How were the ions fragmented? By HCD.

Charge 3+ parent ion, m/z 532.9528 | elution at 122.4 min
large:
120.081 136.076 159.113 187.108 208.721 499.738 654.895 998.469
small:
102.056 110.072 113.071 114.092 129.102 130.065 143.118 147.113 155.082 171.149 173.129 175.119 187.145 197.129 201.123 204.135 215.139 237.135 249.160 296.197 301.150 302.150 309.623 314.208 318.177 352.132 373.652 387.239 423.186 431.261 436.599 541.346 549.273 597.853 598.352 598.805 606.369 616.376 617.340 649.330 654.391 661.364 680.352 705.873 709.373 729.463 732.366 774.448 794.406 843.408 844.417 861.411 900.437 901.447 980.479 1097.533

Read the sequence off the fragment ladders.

Charge 3+ and m/z 532.9528 put the neutral mass of the precursor at 1595.837 Da.

y series, reading in from the C-terminus, initial value water plus a proton (19.018):
y1 147.113: +128.095 = K
y2 204.135: +57.022 = G
y3 318.177: +114.042 = N
y4 431.261: +113.084 = L/I
y5 617.340: +186.079 = W
y6 732.366: +115.026 = D
y7 861.411: +129.045 = tentatively E
y8 998.469: +137.058 = H
y9 1097.533: +99.064 = V
MH+ exceeds the last y ion by 499.31, corresponding to a gap that this step does not resolve

From these steps alone: <gap 499.31>VH<gap 129.045>DWLNGK. L is written for L/I.

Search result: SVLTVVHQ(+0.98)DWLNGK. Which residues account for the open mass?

499.31 Da is SVLTV, whose residues add up to 499.301.
129.045 Da is Q(+0.98), whose residues add up to 129.043.
Calculated mass 1595.831 Da; observed 1595.837 Da.

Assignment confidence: 99%
What each peak is:
147.113: y1
204.135: y2
318.177: y3
431.261: y4
617.340: y5
732.366: y6
861.411: y7
998.469: y8
499.738: y8++
1097.533: y9
549.273: y9++
598.805: y10++
649.330: y11++
705.873: y12++
187.108: b2
129.102: y1-H2O
301.150: y3-NH3
159.113: a2
173.129: internal-TV-CO
187.145: internal-LT-CO
197.129: internal-LT-H2O
201.123: internal-TV
215.139: internal-LT
237.135: internal-VH
296.197: internal-VLT-H2O
314.208: internal-VLT
110.072: imm(H)